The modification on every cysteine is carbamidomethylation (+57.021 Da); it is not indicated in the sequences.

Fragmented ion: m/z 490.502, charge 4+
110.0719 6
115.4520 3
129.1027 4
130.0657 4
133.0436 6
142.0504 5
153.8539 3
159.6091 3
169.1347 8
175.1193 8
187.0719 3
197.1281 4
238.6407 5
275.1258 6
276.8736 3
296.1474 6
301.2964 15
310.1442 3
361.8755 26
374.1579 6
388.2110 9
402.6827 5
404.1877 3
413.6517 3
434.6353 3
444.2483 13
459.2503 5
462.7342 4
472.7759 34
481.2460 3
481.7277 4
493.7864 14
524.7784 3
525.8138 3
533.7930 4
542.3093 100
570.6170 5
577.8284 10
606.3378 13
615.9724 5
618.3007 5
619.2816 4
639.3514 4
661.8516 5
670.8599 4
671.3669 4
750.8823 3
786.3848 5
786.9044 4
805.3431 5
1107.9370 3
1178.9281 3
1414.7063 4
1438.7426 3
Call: LHHACQ[Deamidated]GAPVLRPSVCR (almost certain, 99%)
Formula: C82H135N29O23S2
Intensity explained: 65%
Bonds covered: 12 of 16
Species: Homo sapiens
Residues the ladder does not order: L11-R12, S14-C16
Fragment assignments:
* 175.1193 = y1
* 618.3007 = y5
* 444.2483 = y7++
* 493.7864 = y8++
* 542.3093 = y9++
* 361.8755 = y9+++
* 577.8284 = y10++
* 606.3378 = y11++
* 670.8599 = y12++
* 750.8823 = y13++
* 615.9724 = y16+++
* 388.2110 = b3
* 459.2503 = b4
* 619.2816 = b5
* 310.1442 = b5++
* 805.3431 = b7
* 1438.7426 = b13
* 533.7930 = y9-NH3++
* 661.8516 = y12-H2O++
* 169.1347 = internal PV-CO
* 187.0719 = internal Q[Deamidated]G
* 197.1281 = internal PV
* 275.1258 = internal HH
* 110.0719 = imm. H
* 133.0436 = imm. C(cam)
* 671.3669 = y12++ isotope

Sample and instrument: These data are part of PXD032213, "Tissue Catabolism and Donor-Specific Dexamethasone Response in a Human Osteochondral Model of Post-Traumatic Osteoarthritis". The sample material stems from Homo sapiens. The digest was prepared with trypsin. Data were collected with HCD fragmentation on Q Exactive HF-X.